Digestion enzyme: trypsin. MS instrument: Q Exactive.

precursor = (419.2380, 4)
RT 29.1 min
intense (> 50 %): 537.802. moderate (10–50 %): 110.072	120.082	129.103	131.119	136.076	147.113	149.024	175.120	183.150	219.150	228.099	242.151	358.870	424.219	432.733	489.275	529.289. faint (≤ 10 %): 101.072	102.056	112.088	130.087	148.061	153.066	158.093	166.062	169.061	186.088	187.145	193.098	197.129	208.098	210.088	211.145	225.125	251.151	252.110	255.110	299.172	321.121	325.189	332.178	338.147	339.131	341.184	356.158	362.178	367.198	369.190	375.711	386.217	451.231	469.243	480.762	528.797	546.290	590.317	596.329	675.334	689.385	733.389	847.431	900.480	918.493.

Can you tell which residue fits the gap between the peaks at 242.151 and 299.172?
Delta = 57.021; match: glycine (G) (residue mass 57.021).

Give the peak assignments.
175.120 (y_1+) | 386.217 (y_3+) | 375.711 (y_6++) | 432.733 (y_7++) | 489.275 (y_8++) | 537.802 (y_9++) | 358.870 (y_9+++) | 242.151 (b_2+) | 299.172 (b_3+) | 158.093 (y_1-NH3+) | 369.190 (y_3-NH3+) | 596.329 (y_5-NH3+) | 733.389 (y_6-NH3+) | 367.198 (y_6-NH3++) | 847.431 (y_7-NH3+) | 424.219 (y_7-NH3++) | 480.762 (y_8-NH3++) | 529.289 (y_9-NH3++) | 225.125 (b_2-NH3+) | 469.243 (b_5-H2O+) | 183.150 (internal IP-CO) | 186.088 (internal QG) | 211.145 (internal IP) | 252.110 (internal NH) | 325.189 (internal PIN) | 689.385 (internal PINHAR) | 101.072 (immonium Q) | 110.072 (immonium H) | 112.088 (immonium R-NH3)

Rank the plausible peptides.
IQGSTIPINHARPNR, confident

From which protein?
10-formyltetrahydrofolate dehydrogenase (ALDH1L1, H9H007), residues 552 to 566.